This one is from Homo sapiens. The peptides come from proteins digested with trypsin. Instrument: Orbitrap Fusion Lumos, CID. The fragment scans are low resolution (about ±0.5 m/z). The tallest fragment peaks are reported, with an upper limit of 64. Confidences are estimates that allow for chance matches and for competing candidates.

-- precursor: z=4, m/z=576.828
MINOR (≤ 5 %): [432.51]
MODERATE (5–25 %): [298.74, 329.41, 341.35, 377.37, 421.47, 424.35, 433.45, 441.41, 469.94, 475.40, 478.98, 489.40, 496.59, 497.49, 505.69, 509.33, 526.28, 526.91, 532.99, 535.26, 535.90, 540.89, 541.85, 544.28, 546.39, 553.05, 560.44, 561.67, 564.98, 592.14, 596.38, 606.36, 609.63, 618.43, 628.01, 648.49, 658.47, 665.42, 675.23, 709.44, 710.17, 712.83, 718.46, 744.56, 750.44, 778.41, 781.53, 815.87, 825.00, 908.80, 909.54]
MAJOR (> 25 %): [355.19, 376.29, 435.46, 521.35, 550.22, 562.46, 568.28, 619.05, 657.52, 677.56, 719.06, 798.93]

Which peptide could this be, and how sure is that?
  [+229.1629]-GHGDIC[+57.0215]SLLLQHSPALK[+229.1629] (prob. 0.99)

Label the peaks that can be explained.
y1+ (376.29), y2+ (489.40), y3+ (560.44), y4+ (657.52), y4++ (329.41), y5+ (744.56), y6++ (441.41), y9++ (618.43), y10++ (675.23), y11++ (718.46), y15+++ (628.01), b2+ (424.35), b4+ (596.38), b4++ (298.74), b5+ (709.44), b5++ (355.19), b6++ (435.46), b7++ (478.98), b8++ (535.26), b9++ (592.14), b10++ (648.49), b12+++ (521.35), b13+++ (550.22), b15++ (908.80), y1+ iso1 (377.37), y4+ iso1 (658.47)

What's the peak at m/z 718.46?
m/z 718.46 represents y11++, namely the last 11 residues (SLLLQHSPALK), charge 2+.

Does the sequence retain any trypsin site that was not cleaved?
None.